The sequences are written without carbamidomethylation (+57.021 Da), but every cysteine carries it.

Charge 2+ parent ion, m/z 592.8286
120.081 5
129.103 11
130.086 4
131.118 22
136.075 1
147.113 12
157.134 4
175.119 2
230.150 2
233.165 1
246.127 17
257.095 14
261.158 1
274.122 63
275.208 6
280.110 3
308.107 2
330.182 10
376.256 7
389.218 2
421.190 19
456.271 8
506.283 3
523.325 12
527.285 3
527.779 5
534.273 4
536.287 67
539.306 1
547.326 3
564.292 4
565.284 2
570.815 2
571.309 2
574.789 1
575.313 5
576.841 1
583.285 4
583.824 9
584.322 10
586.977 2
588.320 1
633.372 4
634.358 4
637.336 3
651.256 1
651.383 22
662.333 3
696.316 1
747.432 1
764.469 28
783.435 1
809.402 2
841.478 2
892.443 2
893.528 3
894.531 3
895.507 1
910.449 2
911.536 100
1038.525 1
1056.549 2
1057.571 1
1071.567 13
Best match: LCFIQFTKK
ID confidence: 99%
Alternatives: n/a
Molecular formula: C56H89N13O13S
Calculated mass: 1183.6424 Da
Mass error: +0.2 ppm
Cleavages seen: 8 of 8
Measured neutral mass: 1183.643 Da
Order not fixed by the main ion series: none
Marked peaks: y7 (911.536), y8++ (536.287), b2 (274.122), y6 (764.469), y5 (651.383), b3 (421.190), a2 (246.127), y8 (1071.567), y1 (147.113), y4 (523.325), y1-H2O (129.103), p-H2O++ M+1 (584.322), p-H2O++ (583.824), y7++ (456.271), y3 (376.256), y2 (275.208), y8-NH3++ (527.779), imm(F) (120.081), y5-NH3 (634.358), b4 (534.273), y1-NH3 (130.086), y5-H2O (633.372), a4 (506.283), b5 (662.333), y7-H2O M+1 (894.531), y7-H2O (893.528), y8-H2O++ (527.285), int(CF-CO) (280.110), int(FIQ) (389.218), int(CF) (308.107), b6 (809.402), b7-H2O (892.443), b7 (910.449), int(TK) (230.150), int(FI-CO) (233.165), int(FI) (261.158)

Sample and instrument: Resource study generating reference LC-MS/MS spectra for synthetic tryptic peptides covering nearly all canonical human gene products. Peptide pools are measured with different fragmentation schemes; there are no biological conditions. Conditions of this sample: run type: standard. Fragmentation type: HCD. No biological sample was used; the peptides were synthesised.